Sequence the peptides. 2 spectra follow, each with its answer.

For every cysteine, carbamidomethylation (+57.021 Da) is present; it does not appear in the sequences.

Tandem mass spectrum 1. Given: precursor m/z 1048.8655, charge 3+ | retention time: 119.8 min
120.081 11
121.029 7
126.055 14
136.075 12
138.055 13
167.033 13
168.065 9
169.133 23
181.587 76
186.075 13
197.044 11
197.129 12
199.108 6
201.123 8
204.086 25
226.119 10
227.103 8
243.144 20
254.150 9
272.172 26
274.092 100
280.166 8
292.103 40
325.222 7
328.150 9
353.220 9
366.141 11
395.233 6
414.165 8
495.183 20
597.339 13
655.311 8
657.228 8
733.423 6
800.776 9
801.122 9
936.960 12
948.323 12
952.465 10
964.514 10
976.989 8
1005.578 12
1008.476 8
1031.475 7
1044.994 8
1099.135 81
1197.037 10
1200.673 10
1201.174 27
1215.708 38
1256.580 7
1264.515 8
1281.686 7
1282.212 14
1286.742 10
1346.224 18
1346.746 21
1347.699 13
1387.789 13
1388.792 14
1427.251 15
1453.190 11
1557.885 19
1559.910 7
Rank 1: VGPVSTVGITAPLPTPLPVEPR with O-linked sugar of composition HexNAc1Hex1NeuAc2 (+947.323 Da); the site is not settled
Estimated confidence: 90%
Peaks accounted for: 274.092 ox NeuAc-H2O | 1099.135 Y0^2 | 292.103 ox NeuAc | 1215.708 y11 | 1201.174 Y1^2 M+1 | 272.172 y2 | 204.086 ox HexNAc | 169.133 internal-PV-CO | 1557.885 y15 | 1388.792 y13 M+1 | 138.055 ox HexNAc fragment | 597.339 y5 | 1387.789 y13 | 186.075 ox HexNAc-H2O | 1005.578 y9 | 197.129 internal-PV | 366.141 ox HexHexNAc | 1286.742 y12 | 1200.673 Y1^2 | 254.150 b3 | 800.776 Y1^3 | 353.220 b4 | 168.065 ox HexNAc-2H2O | 657.228 ox HexHexNAcNeuAc | 201.123 internal-TV | 227.103 internal-EP | 325.222 a4 | 395.233 y7-H2O^2 | 199.108 internal-PT

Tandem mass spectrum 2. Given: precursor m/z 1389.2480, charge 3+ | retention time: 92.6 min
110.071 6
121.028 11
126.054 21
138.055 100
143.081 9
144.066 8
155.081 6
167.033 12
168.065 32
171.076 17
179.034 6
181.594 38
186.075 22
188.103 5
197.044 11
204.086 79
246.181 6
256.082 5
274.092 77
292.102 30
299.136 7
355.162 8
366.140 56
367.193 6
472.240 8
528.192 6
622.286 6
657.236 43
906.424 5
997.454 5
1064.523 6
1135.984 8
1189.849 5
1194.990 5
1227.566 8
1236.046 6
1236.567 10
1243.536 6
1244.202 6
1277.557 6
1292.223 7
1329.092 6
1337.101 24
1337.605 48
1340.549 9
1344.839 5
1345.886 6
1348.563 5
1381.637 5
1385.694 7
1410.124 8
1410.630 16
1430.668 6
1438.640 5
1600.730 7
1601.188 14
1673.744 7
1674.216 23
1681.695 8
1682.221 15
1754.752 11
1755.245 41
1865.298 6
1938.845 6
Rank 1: DGSIVIHNLDYSDN(+1694.60)GTFTCDVK picked at isotope +1
Estimated confidence: 90%
Modified residues: an N-glycan of composition HexNAc3Hex4Fuc1NeuAc1 on N14
Formula: C170H266N32O86S
Calculated monoisotopic mass: 4163.7146 Da
Source protein: Myelin protein P0 (MPZ, P25189)
Residues: 109-130
Species: Homo sapiens
Peaks accounted for: 138.055 ox HexNAc fragment | 204.086 ox HexNAc | 274.092 ox NeuAc-H2O | 366.140 ox HexHexNAc | 1337.605 Y1^2 M+1 | 657.236 ox HexHexNAcNeuAc | 168.065 ox HexNAc-2H2O | 292.102 ox NeuAc | 1337.101 Y1^2 | 186.075 ox HexNAc-H2O | 1410.630 Y1+Fuc^2 M+1 | 144.066 ox HexNAc fragment | 1681.695 Y5^2 | 472.240 b5 | 1410.124 Y1+Fuc^2 | 355.162 b4-H2O | 1600.730 b15 | 110.071 imm H | 528.192 ox Hex2HexNAc | 246.181 y2 | 622.286 y5 | 1064.523 b10 | 1243.536 y11 | 1438.640 Y2^2

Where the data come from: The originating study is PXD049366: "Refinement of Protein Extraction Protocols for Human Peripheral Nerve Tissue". The material is from Homo sapiens. Conditions of this sample: material: sural nerve tissue, fresh frozen; extract: 8 M urea, Bioruptor sonication. Proteins were subjected to digestion with trypsin. Spectra were acquired by HCD fragmentation; the instrument was Orbitrap Eclipse.